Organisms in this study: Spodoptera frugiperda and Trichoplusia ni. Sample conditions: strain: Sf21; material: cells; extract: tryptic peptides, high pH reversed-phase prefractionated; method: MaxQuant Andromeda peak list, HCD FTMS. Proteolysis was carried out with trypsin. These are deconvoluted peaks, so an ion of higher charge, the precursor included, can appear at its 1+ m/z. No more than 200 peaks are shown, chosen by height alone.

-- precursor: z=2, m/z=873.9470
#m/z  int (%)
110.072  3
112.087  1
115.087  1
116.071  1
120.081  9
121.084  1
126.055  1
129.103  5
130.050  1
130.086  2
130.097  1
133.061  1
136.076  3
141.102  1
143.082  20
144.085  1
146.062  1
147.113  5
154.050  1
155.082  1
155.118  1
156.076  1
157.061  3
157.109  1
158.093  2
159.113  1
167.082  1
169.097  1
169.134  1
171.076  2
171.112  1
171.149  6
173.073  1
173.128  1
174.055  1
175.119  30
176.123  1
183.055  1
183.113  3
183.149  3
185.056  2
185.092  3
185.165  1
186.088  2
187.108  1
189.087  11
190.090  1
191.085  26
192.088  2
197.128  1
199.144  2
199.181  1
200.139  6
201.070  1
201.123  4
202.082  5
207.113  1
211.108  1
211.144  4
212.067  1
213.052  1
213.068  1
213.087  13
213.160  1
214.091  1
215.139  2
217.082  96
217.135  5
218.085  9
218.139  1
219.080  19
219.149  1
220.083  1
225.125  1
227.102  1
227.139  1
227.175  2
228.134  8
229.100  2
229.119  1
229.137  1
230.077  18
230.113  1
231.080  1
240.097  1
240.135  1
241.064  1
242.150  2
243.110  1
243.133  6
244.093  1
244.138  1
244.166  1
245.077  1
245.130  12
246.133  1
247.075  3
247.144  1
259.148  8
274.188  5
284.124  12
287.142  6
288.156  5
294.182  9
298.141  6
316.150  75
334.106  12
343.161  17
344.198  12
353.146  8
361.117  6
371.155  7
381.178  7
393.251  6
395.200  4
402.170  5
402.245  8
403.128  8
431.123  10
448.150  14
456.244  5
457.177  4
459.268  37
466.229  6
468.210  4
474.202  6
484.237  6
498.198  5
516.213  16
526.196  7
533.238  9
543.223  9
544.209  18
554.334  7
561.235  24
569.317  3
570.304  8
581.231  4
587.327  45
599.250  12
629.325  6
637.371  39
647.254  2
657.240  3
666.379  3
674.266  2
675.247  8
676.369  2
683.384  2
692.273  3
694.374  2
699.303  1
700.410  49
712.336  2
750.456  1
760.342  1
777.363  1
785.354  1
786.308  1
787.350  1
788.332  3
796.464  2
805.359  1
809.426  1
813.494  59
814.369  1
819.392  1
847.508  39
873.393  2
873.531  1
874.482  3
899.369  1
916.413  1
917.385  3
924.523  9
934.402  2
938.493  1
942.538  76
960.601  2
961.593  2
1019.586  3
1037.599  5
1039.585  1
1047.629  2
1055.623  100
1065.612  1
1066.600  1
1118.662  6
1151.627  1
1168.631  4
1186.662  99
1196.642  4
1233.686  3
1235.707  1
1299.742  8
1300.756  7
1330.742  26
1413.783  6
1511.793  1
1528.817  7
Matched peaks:
y1 175.119
y2 274.188
y4 402.245
y5 459.268
y6 587.327
y7 700.410
y8 813.494
y9 942.538
y10 1055.623
y11 1186.662
y12 1299.742
y13 1413.783
y14 1528.817
b2 219.080
b3 334.106
b4 448.150
b5 561.235
b6 692.273
b7 805.359
b8 934.402
y1-H2O 157.109
y1-NH3 158.093
y6-NH3 570.304
y7-NH3 683.384
y8-NH3 796.464
y9-H2O 924.523
y14-NH3 1511.793
b2-H2O 201.070
b4-NH3 431.123
b5-H2O 543.223
b5-NH3 544.209
b6-H2O 674.266
b6-NH3 675.247
b7-H2O 787.350
b7-NH3 788.332
a2 191.085
a5 533.238
a7 777.363
int. AV 171.112
int. QG 186.088
int. LI-CO 199.181
int. NL-CO 200.139
int. DN-CO 202.082
int. LE-CO 215.139
int. LM-CO 217.135
int. LE-H2O 225.125
int. LI 227.175
int. NL 228.134
int. DN 230.077
int. IQ 242.150
int. QGG 243.110
int. LE 243.133
int. LM 245.130
int. MD 247.075
int. DNL 343.161
int. MDN 361.117
int. MDNL 474.202
imm. R-NH3 112.087
y1 iso1 176.123
a2 iso1 192.088
int. LM-CO iso1 218.139
b2 iso1 220.083
int. NL iso1 229.137
int. DN iso1 231.080
int. LE iso1 244.138
int. LM iso1 246.133
y12 iso1 1300.756
Candidates, best first: {"SMDNLMLELIQGGAVR": "confident, 99%"}
Theoretical neutral mass: 1745.8804 Da | Mass error: -0.6 ppm